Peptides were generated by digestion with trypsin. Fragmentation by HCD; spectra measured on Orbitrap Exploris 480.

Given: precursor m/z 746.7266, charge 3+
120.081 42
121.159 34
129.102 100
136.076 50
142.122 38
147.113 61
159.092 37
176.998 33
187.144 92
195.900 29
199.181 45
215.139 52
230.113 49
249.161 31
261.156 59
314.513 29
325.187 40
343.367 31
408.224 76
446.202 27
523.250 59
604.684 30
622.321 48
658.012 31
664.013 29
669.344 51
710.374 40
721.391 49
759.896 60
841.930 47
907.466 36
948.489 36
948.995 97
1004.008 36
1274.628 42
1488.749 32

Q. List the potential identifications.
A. LTQTLYNQNRVWVVDFNK (confidence 99%)

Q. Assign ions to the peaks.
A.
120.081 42 imm. F
121.159 34 none
129.102 100 y1-H2O
136.076 50 imm. Y
142.122 38 none
147.113 61 y1
159.092 37 imm. W
176.998 33 none
187.144 92 a2
195.900 29 none
199.181 45 none
215.139 52 b2
230.113 49 int TQ
249.161 31 none
261.156 59 y2
314.513 29 none
325.187 40 b3-H2O
343.367 31 none
408.224 76 y3
446.202 27 none
523.250 59 y4
604.684 30 none
622.321 48 y5
658.012 31 none
664.013 29 none
669.344 51 none
710.374 40 none
721.391 49 y6
759.896 60 y12^2+
841.930 47 none
907.466 36 y7
948.489 36 y15^2+
948.995 97 none
1004.008 36 y16-NH3^2+
1274.628 42 none
1488.749 32 none

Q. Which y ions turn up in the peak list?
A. y1, y2, y3, y4, y5, y6, y7, y12 and y15.

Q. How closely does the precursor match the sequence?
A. The calculated m/z comes out at 746.7270, for an error of -0.6 ppm.

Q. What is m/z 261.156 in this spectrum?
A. The peak at m/z 261.156 is assigned to y2, which represents the last 2 residues (NK), charge 1+.